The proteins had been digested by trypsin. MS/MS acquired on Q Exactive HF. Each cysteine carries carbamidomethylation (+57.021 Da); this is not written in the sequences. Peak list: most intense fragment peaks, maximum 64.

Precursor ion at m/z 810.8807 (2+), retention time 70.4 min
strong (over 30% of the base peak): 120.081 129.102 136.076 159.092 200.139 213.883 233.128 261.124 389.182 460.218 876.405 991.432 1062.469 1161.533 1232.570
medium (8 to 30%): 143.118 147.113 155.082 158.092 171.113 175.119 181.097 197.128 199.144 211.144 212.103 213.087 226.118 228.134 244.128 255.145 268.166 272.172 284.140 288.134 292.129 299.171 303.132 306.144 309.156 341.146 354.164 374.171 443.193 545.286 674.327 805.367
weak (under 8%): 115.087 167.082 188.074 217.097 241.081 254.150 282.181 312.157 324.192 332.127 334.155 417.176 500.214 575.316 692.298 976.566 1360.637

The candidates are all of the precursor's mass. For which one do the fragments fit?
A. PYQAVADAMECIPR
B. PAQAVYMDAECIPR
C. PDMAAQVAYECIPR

Option A: PYQAVADAMECIPR. b and y ions that find a matching peak: 14 for A, 6 for B and 5 for C.

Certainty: near certain
Annotated peaks:
| m/z | ion |
|---|---|
| 175.12 | y1 |
| 272.17 | y2 |
| 545.29 | y4 |
| 674.33 | y5 |
| 805.37 | y6 |
| 876.41 | y7 |
| 991.43 | y8 |
| 1062.47 | y9 |
| 1161.53 | y10 |
| 1232.57 | y11 |
| 1360.64 | y12 |
| 261.12 | b2 |
| 389.18 | b3 |
| 460.22 | b4 |
| 158.09 | y1-NH3 |
| 255.15 | y2-NH3 |
| 443.19 | b4-NH3 |
| 233.13 | a2 |
| 143.12 | int. AV-CO |
| 171.11 | int. AV |
| 211.14 | int. IP |
| 292.13 | int. YQ |
| 299.17 | int. QAV |
| 332.13 | int. AME |
| 500.21 | int. ECIP |
| 136.08 | Y immonium |